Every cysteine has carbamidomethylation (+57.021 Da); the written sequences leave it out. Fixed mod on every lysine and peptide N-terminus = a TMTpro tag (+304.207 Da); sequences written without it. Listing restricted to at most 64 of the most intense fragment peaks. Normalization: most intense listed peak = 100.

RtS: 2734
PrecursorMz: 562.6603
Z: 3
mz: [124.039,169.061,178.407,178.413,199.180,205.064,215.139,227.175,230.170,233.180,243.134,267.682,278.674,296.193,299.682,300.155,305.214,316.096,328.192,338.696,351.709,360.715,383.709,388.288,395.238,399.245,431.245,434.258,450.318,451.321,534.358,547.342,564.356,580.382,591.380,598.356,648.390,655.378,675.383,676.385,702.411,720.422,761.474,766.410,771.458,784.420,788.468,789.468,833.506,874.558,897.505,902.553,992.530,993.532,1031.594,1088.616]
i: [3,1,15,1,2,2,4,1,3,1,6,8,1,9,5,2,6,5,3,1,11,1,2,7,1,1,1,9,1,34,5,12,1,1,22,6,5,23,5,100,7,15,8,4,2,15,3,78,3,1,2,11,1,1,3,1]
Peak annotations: 199.180 -> internal II-CO; 205.064 -> internal GM[+15.9949]; 215.139 -> internal LE-CO; 227.175 -> internal II; 243.134 -> internal LE; 267.682 -> y(2)-CH4SO++; 296.193 -> y(3)-CH4SO++; 299.682 -> y(2)++; 300.155 -> internal IEG; 305.214 -> cleaved tag; 328.192 -> y(3)++; 383.709 -> y(4)-H2O++; 434.258 -> b(1); 451.321 -> y(1); 534.358 -> y(2)-CH4SO; 547.342 -> b(2); 591.380 -> y(3)-CH4SO; 598.356 -> y(2); 648.390 -> a(3); 655.378 -> y(3); 676.385 -> b(3); 720.422 -> y(4)-CH4SO; 761.474 -> a(4); 766.410 -> y(4)-H2O; 771.458 -> b(4)-H2O; 784.420 -> y(4); 789.468 -> b(4); 833.506 -> y(5)-CH4SO; 874.558 -> a(5); 897.505 -> y(5); 902.553 -> b(5); 1031.594 -> b(6); 1088.616 -> b(7)
Matches:
1. ELEIIEGM[+15.9949]K (99%)
Mods: oxidation on M8
Monoisotopic mass: 1684.9567 Da
Backbone bonds with an ion: 8 of 8
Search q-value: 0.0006
Organism: Homo sapiens
Cleavage: one end was not made by the enzyme

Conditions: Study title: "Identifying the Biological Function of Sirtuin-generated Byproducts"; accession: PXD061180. The sample comes from Homo sapiens. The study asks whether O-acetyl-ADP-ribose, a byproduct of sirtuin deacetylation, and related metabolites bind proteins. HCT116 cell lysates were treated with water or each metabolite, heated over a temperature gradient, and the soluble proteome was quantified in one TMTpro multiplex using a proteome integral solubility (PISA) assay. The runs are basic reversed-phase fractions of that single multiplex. Conditions of this sample: strain: HCT116; material: cell lysate; extract: soluble fraction after 48-58 °C heat gradient; multiplexed treatments: water control, O-acetyl-ADP-ribose, ADP-ribose, nicotinamide, NAD, AMP (1 mM each). Proteins were digested with trypsin. Mass spectrometer: Orbitrap Fusion Lumos. Fragmentation method: HCD.